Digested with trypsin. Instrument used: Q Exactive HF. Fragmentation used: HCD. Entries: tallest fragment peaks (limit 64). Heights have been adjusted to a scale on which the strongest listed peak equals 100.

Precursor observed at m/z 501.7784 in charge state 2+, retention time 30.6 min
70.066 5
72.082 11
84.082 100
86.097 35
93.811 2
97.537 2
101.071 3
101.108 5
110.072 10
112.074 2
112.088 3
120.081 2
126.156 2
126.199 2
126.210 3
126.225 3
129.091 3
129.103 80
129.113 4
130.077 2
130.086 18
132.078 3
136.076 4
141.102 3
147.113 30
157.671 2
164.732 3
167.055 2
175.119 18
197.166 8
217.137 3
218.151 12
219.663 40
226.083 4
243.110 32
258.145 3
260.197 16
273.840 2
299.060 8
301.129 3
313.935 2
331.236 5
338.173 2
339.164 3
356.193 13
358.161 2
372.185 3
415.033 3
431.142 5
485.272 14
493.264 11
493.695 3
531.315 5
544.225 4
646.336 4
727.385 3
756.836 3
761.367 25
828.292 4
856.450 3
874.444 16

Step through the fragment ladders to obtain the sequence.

The precursor, m/z 501.7784 with charge state 2+, has neutral mass 1001.542 Da.

For the y series, read from the C-terminus and start from water plus a proton (19.018):
y1 147.113: +128.095 = K
y2 218.151: +71.038 = A
y3 331.236: +113.085 = L/I
y5 531.315: +200.079 = a mass that would fit A + E
y6 646.336: +115.021 = D
y7 761.367: +115.031 = D
y8 874.444: +113.077 = L/I
Gap from the last y ion to MH+: 128.11 = K

Sequence with mass gaps: KLDD{200.079}LAK. L stands for leucine or isoleucine, which have the same mass.

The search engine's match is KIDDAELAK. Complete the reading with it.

AE weighs 200.080, for the gap of 200.079.
Total: 1001.539 Da calculated, 1001.542 Da from the precursor.

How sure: 99%
Annotation: {"Imm-K-17": 84.082, "Imm-L/I": 86.097, "a_1": 101.108, "y_1-18": 129.103, "y_1-17": 130.086, "y_1": 147.113, "y_2": 218.151, "y_3": 331.236, "y_7-18^2": 372.185, "int DDAE": 431.142, "p-17^2": 493.264, "y_5": 531.315, "y_6": 646.336, "y_7": 761.367, "b_8": 856.450, "y_8": 874.444}